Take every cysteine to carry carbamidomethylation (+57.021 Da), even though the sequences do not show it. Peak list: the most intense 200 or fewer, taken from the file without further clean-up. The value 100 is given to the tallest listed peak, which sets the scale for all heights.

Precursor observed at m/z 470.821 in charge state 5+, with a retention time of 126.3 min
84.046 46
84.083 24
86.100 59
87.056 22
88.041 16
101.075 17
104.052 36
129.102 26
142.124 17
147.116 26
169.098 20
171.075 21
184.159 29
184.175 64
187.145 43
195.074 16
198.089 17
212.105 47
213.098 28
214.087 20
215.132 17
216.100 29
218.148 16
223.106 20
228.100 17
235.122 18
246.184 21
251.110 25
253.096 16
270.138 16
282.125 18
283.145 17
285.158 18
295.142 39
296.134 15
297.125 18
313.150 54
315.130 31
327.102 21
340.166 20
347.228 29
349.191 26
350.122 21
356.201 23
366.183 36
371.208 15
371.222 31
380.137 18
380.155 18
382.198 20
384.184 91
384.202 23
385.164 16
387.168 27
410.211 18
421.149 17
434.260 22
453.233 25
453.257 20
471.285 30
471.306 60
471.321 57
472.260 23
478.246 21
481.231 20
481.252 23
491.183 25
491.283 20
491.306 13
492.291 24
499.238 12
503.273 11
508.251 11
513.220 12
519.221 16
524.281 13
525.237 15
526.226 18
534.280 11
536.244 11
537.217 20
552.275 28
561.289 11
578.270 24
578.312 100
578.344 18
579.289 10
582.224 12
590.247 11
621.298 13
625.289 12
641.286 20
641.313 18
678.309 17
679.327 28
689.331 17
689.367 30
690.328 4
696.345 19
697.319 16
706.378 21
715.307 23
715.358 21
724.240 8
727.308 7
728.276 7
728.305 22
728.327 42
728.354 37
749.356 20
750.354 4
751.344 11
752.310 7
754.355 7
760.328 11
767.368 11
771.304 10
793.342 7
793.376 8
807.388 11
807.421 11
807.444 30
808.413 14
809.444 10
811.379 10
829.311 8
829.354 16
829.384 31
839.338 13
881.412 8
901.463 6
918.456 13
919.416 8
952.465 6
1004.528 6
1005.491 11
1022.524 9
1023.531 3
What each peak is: y1 = 147.116 | y2 = 246.184 | y3 = 347.228 | y4 = 434.260 | y5 = 491.283 | y6 = 578.312 | y7 = 706.378 | y8 = 807.444 | y10 = 1022.524 | b2 = 169.098 | b3 = 283.145 | b4 = 384.184 | b5 = 481.231 | b6 = 552.275 | b8 = 696.345 | b9 = 767.368 | b10 = 881.412 | y1-H2O = 129.102 | y6-NH3 = 561.289 | y7-NH3 = 689.331 | y9-NH3 = 918.456 | y10-H2O = 1004.528 | y10-NH3 = 1005.491 | b4-H2O = 366.183 | b6-H2O = 534.280 | b7-H2O = 621.298 | b8-H2O = 678.309 | b8-NH3 = 679.327 | b9-H2O = 749.356 | a6 = 524.281 | internal-ASG-H2O = 198.089 | internal-ASG = 216.100 | internal-PNT-H2O = 295.142 | internal-PNT = 313.150 | internal-PNTP = 410.211 | imm. Q-NH3 = 84.046 | imm. K-NH3 = 84.083 | imm. N = 87.056 | imm. D = 88.041 | imm. M = 104.052 | y7-NH3 13C = 690.328 | b9-H2O 13C = 750.354 | y10 13C = 1023.531
Best match: APNTPASGANGDGSMSQTQSGSTVK (confidence 99%)
PTMs: none
Chemical formula: C92H152N30O40S
Theoretical neutral mass: 2349.0503 Da
Intensity explained: 35%
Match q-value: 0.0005
Protein match: Protease 1 (P15636)
Protein positions: 287-311
Residues the ladder does not order: A1-P2, S7-G8, G11-M15, S16-Q17

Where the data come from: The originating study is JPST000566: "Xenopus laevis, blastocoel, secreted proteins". The specimen is from Xenopus laevis. Digestion of the proteins employed trypsin.